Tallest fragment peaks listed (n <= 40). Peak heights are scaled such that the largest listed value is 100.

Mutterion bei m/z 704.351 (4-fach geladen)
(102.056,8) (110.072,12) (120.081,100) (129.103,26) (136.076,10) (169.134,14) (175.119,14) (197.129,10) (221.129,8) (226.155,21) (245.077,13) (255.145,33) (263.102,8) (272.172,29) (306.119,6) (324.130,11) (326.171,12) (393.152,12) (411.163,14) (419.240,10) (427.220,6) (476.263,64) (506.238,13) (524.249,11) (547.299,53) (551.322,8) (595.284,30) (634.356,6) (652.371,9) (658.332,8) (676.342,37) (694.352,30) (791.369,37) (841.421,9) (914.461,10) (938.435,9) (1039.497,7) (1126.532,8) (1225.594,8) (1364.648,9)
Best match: ADHSIAVFGNNVPKPVETFDEAGFPR 99%
Explained intensity: 91%
Cleavages seen: 17 of 25
Protein: ATP-dependent RNA helicase dbp2 (drh-1, Q7SBC6)
Position in protein: 116-141
Organism: Neurospora crassa
Precursor neutral mass: 2813.375 Da
Ions assigned: 120.08: imm F | 476.26: y4 | 547.30: y5 | 676.34: y6 | 791.37: y7 | 255.15: y2-NH3 | 694.35: b7 | 595.28: b6 | 272.17: y2 | 226.16: int PK | 169.13: int VP-CO | 411.16: b4 | 175.12: y1 | 506.24: b5-H2O | 245.08: int DE | 393.15: b4-H2O | 326.17: int PVE | 110.07: imm H | 524.25: b5 | 324.13: b3 | 197.13: int VP | 419.24: y3 | 652.37: int PKPVET | 841.42: b8 | 1364.65: y12 | 938.44: y8 | 102.06: imm E | 1126.53: b11 | 658.33: y6-H2O | 263.10: int FD | 1225.59: b12 | 551.32: int PKPVE | 427.22: int PVET | 306.12: b3-H2O

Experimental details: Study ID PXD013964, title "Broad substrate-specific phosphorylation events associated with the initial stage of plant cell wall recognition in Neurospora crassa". Organism of origin: Neurospora crassa. Sample conditions: strain: FGSC 2489; genotype: wild type; medium: Vogel's salts, pre-grown on 2% sucrose; treatment: D-galacturonic acid + L-rhamnose; dose: 1 mM each; time: 2 minute. Enzyme: trypsin. Mass spectrometer used: Q Exactive.